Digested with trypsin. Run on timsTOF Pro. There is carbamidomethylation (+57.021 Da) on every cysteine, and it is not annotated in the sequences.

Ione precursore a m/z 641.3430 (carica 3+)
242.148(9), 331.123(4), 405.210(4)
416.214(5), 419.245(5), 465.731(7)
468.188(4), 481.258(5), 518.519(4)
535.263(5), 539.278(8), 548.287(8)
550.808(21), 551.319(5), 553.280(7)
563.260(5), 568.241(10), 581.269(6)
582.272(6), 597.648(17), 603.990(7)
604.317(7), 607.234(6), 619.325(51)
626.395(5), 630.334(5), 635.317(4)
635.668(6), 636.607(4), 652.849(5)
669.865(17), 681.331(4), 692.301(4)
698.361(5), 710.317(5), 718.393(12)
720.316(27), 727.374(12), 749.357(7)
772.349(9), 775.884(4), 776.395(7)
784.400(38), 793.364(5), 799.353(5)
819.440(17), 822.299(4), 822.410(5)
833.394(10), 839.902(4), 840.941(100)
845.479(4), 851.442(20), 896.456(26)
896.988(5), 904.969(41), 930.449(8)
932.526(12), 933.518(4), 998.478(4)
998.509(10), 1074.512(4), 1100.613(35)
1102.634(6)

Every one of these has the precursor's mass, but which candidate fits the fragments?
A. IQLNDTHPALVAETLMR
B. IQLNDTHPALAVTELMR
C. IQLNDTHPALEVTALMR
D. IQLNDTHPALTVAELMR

D fits best.

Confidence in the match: confident
What each peak is:
242.148: b2
331.123: internal NDT
419.245: y3
468.188: internal NDTH
548.287: y4
550.808: y10(2+)
619.325: y5
635.668: precursor-NH3(3+)
669.865: y12(2+)
718.393: y6
727.374: y13(2+)
775.884: y14-NH3(2+)
784.400: y14(2+)
819.440: y7
822.410: b7
840.941: y15(2+)
896.456: y16-NH3(2+)
904.969: y16(2+)
932.526: y8
1100.613: y10